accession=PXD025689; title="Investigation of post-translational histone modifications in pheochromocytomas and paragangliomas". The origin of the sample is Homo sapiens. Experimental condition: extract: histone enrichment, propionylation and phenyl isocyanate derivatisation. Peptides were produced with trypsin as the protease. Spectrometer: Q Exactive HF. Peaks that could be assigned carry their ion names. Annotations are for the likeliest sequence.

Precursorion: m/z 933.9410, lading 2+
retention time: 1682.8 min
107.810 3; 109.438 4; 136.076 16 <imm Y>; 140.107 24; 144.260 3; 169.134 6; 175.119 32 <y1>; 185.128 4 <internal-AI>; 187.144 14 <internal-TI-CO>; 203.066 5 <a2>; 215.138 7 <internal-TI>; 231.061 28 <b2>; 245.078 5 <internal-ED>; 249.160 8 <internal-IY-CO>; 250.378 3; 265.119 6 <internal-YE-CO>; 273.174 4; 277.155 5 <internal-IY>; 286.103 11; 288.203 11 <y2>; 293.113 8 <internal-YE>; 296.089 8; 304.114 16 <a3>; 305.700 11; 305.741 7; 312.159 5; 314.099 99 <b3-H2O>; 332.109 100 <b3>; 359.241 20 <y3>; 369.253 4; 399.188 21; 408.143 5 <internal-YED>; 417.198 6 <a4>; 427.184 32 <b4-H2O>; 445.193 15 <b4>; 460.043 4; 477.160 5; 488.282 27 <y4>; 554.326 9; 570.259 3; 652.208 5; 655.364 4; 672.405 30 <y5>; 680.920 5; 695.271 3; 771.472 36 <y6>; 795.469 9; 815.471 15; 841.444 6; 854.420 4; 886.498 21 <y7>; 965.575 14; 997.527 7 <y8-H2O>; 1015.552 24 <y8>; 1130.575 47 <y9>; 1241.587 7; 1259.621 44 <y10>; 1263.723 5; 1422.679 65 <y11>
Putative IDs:
1. DDTIYEDEDVK[Propionyl]EAIR [probable, 90%]
Modifications: propionylation on K11 | Chemical formula: C79H123N19O33 | Precursor error: +7.7 ppm | Matched intensity: 78% | Cleavages seen: 13 of 14 | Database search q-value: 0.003 | Protein: Cytochrome b-c1 complex subunit 7 (UQCRB, P14927) | Residues: 35-49 | Protein's organism: Homo sapiens | Observed mass: 1865.867 Da | Stretches of unproven order: none